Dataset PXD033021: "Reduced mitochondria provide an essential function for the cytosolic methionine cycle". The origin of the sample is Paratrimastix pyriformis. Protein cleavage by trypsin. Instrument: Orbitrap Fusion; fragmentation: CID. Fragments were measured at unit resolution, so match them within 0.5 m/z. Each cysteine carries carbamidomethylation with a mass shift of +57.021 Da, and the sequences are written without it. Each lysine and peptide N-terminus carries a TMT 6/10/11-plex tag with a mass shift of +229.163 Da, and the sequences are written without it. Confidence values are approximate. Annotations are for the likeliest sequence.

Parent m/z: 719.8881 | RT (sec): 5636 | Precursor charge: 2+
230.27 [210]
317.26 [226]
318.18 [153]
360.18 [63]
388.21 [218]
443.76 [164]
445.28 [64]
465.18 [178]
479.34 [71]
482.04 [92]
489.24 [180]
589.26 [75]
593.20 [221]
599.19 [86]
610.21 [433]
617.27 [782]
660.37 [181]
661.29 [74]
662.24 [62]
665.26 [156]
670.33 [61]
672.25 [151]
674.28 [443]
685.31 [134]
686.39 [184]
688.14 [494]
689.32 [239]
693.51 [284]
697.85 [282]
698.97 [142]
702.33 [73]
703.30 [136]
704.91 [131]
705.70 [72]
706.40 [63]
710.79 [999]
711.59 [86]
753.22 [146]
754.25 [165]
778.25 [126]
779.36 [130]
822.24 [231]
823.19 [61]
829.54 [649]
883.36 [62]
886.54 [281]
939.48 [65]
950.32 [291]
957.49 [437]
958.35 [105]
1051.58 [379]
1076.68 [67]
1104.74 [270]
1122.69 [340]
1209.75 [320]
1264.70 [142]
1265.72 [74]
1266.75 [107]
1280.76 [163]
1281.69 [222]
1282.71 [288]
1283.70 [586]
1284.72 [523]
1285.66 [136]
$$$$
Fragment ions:
y3	482.04
y5	610.21
y7	822.24
y8	950.32
y9	1051.58
y10	1122.69
b1	317.26
b2	388.21
b3	489.24
b4	617.27
b6	829.54
b7	886.54
b8	957.49
b9	1104.74
b10	1264.70
y3-NH3	465.18
y5-NH3	593.20
y6-NH3	706.40
b4-H2O	599.19
b8-H2O	939.48
a2	360.18
a4	589.26
a9	1076.68
precursor-H2O++	710.79
y7 iso1	823.19
b8 iso1	958.35
b10 iso1	1265.72
Best hit: SATQVLGAFCR
Est. probability: 99%
Alternatives: none
Modified residues: only the fixed ones
Chemical formula: C59[13C]4H104N17[15N]O18S
Intensity explained: 50%
Bonds covered: 9 of 10
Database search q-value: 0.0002
Protein match: Leucine-rich repeat and WD repeat-containing protein 1 (PAPYR_3887, A0ABQ8UNY5)
Location: 839-849
Precursor neutral mass: 1437.762 Da
Order taken from the database: V5-L6